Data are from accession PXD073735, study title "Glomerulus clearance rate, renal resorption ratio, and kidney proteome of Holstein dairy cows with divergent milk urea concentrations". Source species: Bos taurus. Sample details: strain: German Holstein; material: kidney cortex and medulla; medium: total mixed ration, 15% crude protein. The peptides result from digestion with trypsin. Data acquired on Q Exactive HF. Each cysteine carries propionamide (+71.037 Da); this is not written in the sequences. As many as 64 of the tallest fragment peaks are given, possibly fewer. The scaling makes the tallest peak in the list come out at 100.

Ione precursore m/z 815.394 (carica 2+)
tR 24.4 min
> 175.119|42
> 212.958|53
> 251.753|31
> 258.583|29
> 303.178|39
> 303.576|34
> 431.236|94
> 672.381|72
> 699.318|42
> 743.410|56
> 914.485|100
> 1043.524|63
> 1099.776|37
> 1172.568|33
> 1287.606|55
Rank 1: LTQDEEGNAQLQQR, near certain, 99%
PTMs: none; Molecular formula: C65H108N22O27; Monoisotopic mass: 1628.7754 Da; Share of listed intensity explained: 71%; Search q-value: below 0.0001; Protein match: Pyruvate dehydrogenase protein X component (PDHX, P22439); Organism: Bos taurus; Measured neutral mass: 1628.773 Da; Order not fixed by the main ion series: L1-Q3, G7-N8, Q10-L11
Ion assignments: y1 (175.12); y2 (303.18); y3 (431.24); y5 (672.38); y6 (743.41); y8 (914.49); y9 (1043.52); y10 (1172.57); y11 (1287.61)